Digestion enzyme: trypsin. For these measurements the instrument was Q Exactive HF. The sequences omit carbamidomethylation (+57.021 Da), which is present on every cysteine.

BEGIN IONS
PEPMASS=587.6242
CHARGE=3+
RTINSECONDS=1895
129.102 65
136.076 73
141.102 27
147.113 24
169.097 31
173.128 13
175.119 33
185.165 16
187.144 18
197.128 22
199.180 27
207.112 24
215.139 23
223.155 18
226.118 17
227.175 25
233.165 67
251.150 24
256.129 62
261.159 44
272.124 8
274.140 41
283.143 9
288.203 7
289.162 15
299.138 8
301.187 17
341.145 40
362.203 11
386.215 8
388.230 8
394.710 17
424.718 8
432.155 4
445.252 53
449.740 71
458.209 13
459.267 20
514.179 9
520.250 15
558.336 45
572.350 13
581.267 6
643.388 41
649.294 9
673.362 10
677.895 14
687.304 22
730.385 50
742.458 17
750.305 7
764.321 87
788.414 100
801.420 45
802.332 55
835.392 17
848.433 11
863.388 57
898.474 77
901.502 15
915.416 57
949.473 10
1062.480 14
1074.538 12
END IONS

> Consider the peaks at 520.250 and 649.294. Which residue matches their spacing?
The separation is 129.044, consistent with glutamate (E) at residue mass 129.043.

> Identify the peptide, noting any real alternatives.
HIGPDEDVPAGDIGVGGR - 0.99

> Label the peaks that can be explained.
175.119 (y1) | 289.162 (y3) | 388.230 (y4) | 445.252 (y5) | 558.336 (y6) | 673.362 (y7) | 730.385 (y8) | 801.420 (y9) | 898.474 (y10) | 449.740 (y10^2) | 251.150 (b2) | 520.250 (b5) | 649.294 (b6) | 764.321 (b7) | 863.388 (b8) | 223.155 (a2) | 835.392 (a8) | 226.118 (PAG internal) | 341.145 (PAGD internal)

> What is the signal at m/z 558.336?
You are looking at y6 at m/z 558.336, which corresponds to the last 6 residues (IGVGGR), charge 1+.